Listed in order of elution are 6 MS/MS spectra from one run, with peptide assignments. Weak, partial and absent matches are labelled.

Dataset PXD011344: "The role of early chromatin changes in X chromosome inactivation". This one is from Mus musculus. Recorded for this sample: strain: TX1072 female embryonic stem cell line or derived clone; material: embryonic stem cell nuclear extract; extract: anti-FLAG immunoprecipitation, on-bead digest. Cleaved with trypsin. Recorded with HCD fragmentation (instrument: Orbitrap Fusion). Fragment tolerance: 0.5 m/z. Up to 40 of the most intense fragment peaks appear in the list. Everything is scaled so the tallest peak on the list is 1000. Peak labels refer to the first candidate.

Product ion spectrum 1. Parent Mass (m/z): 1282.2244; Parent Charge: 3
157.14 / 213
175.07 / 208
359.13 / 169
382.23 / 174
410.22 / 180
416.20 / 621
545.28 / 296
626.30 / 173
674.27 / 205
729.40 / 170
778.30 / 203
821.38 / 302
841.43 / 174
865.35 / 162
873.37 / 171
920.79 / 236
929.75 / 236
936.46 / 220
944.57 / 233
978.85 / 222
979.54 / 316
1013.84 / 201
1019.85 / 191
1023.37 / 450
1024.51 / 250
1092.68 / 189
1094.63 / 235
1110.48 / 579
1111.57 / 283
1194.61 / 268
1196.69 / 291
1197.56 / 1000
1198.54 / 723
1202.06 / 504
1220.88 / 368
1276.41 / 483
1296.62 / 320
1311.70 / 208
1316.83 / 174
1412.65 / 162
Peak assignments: 175.07 y1; 359.13 y3; 416.20 y4; 545.28 y5; 674.27 y6; 821.38 y7; 936.46 y8; 1023.37 y9; 1110.48 y10; 1197.56 y11; 1296.62 y12; 944.57 y18++; 1194.61 y23++; 1220.88 y35+++; 410.22 b5; 626.30 b7; 841.43 b9; 865.35 b17++; 929.75 b18++; 978.85 b19++; 1092.68 y21-H2O++; 382.23 a5; 157.14 a2 or y1-H2O; 1024.51 y9 13C; 1111.57 y10 13C; 1198.54 y11 13C
Proposed peptides: {"ALGPASEQSENEKDDASQVSSTSNDVSSSDFEEGPSR picked at isotope +1": "good"}
Mods: none; Molecular formula: C153H239N45O71; Explained intensity: 70%; Species: Mus musculus; Order taken from the database: A1-L2, G3-A5, S6-E7, Q8-S9, E10-D14, D15-S17, S20-D25, P35-S36

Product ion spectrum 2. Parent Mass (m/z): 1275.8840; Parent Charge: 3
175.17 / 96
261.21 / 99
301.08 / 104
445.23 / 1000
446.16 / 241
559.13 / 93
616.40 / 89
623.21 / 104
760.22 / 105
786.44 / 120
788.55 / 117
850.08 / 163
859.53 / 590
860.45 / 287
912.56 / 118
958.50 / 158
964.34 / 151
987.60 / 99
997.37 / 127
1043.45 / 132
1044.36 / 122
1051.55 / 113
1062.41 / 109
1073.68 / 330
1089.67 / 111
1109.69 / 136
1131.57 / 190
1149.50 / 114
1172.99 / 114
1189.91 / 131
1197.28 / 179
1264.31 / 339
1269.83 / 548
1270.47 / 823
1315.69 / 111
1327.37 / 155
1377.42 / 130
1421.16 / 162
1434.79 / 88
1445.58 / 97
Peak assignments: 261.21 y2; 445.23 y4; 786.44 y7; 958.50 y9; 301.08 b3; 1131.57 b22++; 1197.28 b23++; 1327.37 b25++; 1377.42 b14-H2O; 1269.83 p-H2O+++; 446.16 y4 13C
Proposed peptides: {"NGENTANGEENGAHTIANNHTDMMEVDGDVEIPSNK picked at isotope +1": "tentative", "NGENTANGEEN[Deamidated]GAHTIANNHTDMMEVDGDVEIPSNK": "speculative", "NGENTAN[Deamidated]GEENGAHTIANNHTDMMEVDGDVEIPSNK": "speculative"}

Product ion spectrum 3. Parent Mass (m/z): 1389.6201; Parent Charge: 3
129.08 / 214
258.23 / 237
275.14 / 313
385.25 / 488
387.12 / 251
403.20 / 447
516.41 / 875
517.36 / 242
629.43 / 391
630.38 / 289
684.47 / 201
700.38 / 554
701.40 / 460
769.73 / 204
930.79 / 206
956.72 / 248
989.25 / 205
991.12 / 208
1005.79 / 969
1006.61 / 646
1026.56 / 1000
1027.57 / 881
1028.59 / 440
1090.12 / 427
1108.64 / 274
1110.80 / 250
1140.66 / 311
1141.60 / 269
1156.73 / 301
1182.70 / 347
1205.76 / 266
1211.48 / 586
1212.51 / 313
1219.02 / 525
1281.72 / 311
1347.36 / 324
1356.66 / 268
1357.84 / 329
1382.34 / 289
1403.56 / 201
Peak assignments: 275.14 y2; 403.20 y3; 516.41 y4; 629.43 y5; 700.38 y6; 1026.56 y9; 1140.66 y10; 1356.66 y12; 1382.34 y26++; 1403.56 b13; 129.08 y1-H2O; 258.23 y2-NH3; 385.25 y3-H2O; 517.36 y4 13C; 1141.60 y10 13C
Proposed peptides: {"DQSNKQGDETNSVGEEGTATQDTSSQDSENPTQALLQQK picked at isotope +1": "speculative", "DQSNKQGDETNSVGEEGTATQDTSSQDSENPTQ[Deamidated]ALLQQK": "speculative", "DQSNKQGDETNSVGEEGTATQDTSSQ[Deamidated]DSENPTQALLQQK": "speculative", "DQSNKQGDETNSVGEEGTATQ[Deamidated]DTSSQDSENPTQALLQQK": "speculative"}

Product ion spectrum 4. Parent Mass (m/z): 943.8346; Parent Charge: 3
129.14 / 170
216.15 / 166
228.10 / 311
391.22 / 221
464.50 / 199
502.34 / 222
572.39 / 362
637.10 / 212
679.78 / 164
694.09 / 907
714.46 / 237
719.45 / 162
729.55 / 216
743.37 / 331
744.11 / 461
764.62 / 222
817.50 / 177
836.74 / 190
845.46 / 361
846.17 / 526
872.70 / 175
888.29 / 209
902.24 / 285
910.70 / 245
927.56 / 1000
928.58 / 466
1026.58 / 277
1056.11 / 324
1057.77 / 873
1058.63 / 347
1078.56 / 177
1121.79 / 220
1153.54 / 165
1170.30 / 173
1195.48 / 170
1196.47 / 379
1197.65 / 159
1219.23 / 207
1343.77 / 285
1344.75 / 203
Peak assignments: 502.34 y4; 927.56 y8; 464.50 y8++; 1026.58 y9; 1343.77 y12; 836.74 y15++; 845.46 b7; 694.09 b12++; 744.11 b13++; 846.17 b15++; 902.24 b16++; 129.14 y1-H2O; 817.50 b14++ or a7; 928.58 y8 13C; 1344.75 y12 13C
Proposed peptides: {"TELHLNHLAEN[Deamidated]NVFGIVPLSKPEEK": "tentative", "TELHLNHLAENN[Deamidated]VFGIVPLSKPEEK": "speculative"}
Too few site-determining ions to place the modification firmly.

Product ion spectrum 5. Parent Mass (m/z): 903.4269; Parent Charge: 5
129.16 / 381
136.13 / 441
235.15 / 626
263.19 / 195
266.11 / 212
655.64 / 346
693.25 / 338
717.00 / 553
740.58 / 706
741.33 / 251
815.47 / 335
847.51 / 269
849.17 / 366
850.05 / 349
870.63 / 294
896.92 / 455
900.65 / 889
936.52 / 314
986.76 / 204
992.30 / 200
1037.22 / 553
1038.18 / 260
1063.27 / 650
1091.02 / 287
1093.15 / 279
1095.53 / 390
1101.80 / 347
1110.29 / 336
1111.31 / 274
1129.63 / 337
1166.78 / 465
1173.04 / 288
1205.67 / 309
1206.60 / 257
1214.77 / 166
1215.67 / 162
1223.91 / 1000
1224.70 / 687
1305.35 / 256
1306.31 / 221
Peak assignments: no ion series assigned
Proposed peptides: no confident match

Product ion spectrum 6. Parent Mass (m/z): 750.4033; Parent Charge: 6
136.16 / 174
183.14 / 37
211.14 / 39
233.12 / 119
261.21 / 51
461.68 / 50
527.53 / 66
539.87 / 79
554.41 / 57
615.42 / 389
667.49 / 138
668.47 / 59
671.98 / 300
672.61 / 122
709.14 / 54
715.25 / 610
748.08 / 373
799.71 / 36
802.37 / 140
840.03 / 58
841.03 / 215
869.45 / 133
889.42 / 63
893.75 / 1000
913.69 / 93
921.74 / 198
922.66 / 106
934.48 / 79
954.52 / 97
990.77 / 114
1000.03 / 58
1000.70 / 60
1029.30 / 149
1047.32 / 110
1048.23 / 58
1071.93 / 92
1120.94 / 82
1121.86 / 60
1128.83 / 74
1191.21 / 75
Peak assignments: 748.08 y20+++; 802.37 y21+++; 840.03 y22+++; 954.52 y25+++; 1000.03 y26+++; 1029.30 y27+++; 554.41 b6; 667.49 b7; 990.77 b18++; 1047.32 b19++; 1128.83 b20++; 183.14 b2-NH3; 1071.93 y28+++ or y19++; 1120.94 y29+++ or y20++; 136.16 Imm-Y; 668.47 b7 13C
Proposed peptides: {"AKGPVTIPYPLFQSHVEDLYVEGLPEGIPFRRPSTYGIPR picked at isotope +1": "fair"}